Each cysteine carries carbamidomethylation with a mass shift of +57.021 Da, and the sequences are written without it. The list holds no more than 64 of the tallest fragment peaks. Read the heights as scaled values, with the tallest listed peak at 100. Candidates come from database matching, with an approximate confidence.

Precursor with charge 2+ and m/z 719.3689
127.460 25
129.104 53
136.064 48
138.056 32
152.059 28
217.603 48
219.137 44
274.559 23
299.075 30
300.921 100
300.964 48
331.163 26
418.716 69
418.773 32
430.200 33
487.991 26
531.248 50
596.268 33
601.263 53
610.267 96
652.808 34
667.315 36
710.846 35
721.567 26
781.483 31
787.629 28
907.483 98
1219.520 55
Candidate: DGKETPLANEHAR (60%)
Precursor neutral mass: 1436.723 Da
Peak annotations:
* 430.200 = b4
* 531.248 = b5
* 710.846 = precursor-NH3²⁺
* 907.483 = y8

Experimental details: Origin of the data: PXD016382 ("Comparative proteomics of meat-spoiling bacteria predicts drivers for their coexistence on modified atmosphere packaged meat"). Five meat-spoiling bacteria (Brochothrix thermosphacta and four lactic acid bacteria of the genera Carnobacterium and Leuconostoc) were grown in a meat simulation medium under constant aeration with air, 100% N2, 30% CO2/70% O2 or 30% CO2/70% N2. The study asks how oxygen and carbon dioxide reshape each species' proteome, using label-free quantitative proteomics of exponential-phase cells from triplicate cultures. Conditions of this sample: material: bacterial cells; medium: meat simulation medium; time: exponential growth phase. The peptides result from digestion with trypsin. Instrument = Q Exactive HF-X; fragmentation = HCD.